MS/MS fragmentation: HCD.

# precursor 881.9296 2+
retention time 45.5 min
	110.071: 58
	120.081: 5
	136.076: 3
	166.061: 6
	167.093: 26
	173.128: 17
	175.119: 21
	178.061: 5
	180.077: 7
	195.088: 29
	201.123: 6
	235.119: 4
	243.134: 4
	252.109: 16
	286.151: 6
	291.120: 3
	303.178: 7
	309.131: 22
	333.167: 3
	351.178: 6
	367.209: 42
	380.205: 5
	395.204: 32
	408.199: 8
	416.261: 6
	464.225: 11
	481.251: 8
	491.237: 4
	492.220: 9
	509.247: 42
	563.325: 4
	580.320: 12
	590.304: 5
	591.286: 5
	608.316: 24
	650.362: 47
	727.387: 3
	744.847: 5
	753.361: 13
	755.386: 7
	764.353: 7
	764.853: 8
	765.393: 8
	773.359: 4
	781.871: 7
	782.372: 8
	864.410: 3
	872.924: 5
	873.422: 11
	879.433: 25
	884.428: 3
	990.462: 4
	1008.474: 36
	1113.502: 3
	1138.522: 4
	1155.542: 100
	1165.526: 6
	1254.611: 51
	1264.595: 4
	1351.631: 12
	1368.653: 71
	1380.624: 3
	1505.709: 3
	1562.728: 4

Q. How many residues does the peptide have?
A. Peptide length = 15 residues.

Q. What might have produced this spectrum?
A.
* SLGHNVFENDSFLQR: 0.99

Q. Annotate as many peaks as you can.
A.
  1155.542 y9
  1368.653 y11
  110.071 H immonium
  1254.611 y10
  650.362 y5
  367.209 a4
  509.247 b5
  1008.474 y8
  395.204 b4
  195.088 internal GH
  167.093 internal GH-CO
  879.433 y7
  608.316 b6
  309.131 internal GHN
  175.119 y1
  173.128 a2
  252.109 internal HN
  753.361 y12²⁺
  1351.631 y11-NH3
  580.320 a6
  873.422 precursor-NH3²⁺
  492.220 b5-NH3
  408.199 internal GHNV
  765.393 y6
  481.251 a5
  782.372 y13²⁺ M+1
  303.178 y2
  781.871 y13²⁺
  755.386 b7
  201.123 b2
  416.261 y3
  286.151 y2-NH3
  351.178 internal HNV
  744.847 y12-NH3²⁺
  120.081 F immonium
  590.304 b6-H2O
  591.286 b6-NH3
  872.924 precursor-H2O²⁺
  491.237 b5-H2O
  1562.728 y13
  563.325 y4
  990.462 y8-H2O
  773.359 y13-NH3²⁺
  1138.522 y9-NH3
  1113.502 b10
  884.428 b8
  727.387 a7
  1505.709 y12

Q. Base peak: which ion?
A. m/z 1155.542 is labelled y9, which refers to the last 9 residues (FENDSFLQR), charge 1+.

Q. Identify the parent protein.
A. UDP-glucuronosyltransferase 1A1 (UGT1A1, P22309), residues 94 to 108.